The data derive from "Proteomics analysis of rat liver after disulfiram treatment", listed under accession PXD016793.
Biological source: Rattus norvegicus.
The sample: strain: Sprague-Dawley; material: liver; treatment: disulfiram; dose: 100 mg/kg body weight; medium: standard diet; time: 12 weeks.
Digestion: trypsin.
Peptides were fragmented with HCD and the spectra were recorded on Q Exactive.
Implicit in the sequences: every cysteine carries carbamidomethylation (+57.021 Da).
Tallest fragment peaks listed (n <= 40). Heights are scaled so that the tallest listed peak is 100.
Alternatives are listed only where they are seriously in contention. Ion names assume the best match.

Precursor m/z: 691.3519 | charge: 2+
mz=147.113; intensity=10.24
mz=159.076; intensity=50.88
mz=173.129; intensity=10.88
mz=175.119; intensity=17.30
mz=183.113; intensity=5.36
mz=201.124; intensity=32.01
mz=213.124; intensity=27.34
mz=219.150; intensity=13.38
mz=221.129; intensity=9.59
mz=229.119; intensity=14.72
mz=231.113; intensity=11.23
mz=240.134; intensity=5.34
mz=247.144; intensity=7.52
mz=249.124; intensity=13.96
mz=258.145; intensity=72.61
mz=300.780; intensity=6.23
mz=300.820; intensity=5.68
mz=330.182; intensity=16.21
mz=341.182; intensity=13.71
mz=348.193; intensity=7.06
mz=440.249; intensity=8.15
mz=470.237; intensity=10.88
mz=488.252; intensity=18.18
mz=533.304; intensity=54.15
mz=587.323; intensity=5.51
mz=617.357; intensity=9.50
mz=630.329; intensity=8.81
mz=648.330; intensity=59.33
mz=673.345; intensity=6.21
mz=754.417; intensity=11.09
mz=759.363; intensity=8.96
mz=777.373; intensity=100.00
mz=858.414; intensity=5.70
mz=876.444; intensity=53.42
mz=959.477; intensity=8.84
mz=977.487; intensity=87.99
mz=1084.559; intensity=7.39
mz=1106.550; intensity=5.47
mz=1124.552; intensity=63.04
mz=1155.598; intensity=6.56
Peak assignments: y1+ 175.119, y5+ 533.304, y6+ 648.330, y7+ 777.373, y8+ 876.444, y9+ 977.487, y10+ 1124.552, b2+ 159.076, b3+ 258.145, y7-H2O+ 759.363, y9-H2O+ 959.477, y10-H2O+ 1106.550, b3-H2O+ 240.134, b5-H2O+ 488.252, b6-H2O+ 587.323, internal-TV-CO 173.129, internal-TV-H2O 183.113, internal-TV 201.124, internal-VF-CO 219.150, internal-FT-CO 221.129, internal-VE 229.119, internal-FT-H2O 231.113, internal-VF 247.144, internal-FT 249.124, internal-VFT-H2O 330.182, internal-VFT 348.193
Peptide call: SAVFTVEN[Deamidated]GSTIR
Confidence: 99%
Elemental formula: C59H96N16O22 | Monoisotopic mass: 1380.6885 Da | Backbone bonds with an ion: 8 of 12 | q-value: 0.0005 | Protein match: Kynurenine/alpha-aminoadipate aminotransferase, mitochondrial (Aadat, Q64602) | Residues: 50-62 | Residues the ladder does not order: S1-A2, G9-I12